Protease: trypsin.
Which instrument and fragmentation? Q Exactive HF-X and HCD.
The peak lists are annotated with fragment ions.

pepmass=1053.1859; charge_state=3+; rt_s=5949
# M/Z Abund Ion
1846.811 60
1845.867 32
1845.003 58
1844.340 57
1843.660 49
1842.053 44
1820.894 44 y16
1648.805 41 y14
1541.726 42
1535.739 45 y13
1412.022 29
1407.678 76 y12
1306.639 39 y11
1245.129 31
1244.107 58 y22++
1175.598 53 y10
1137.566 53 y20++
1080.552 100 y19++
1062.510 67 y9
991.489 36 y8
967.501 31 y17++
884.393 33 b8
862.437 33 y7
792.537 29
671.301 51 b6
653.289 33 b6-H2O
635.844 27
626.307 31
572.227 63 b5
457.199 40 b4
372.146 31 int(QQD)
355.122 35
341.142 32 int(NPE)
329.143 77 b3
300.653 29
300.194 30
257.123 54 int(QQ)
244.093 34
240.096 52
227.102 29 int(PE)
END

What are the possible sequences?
{"AEQQDVNVNPEITALQTMLAECQENLKK": "near certain"}

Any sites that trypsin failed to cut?
The missed-cleavage count is 1, with no cut after K27.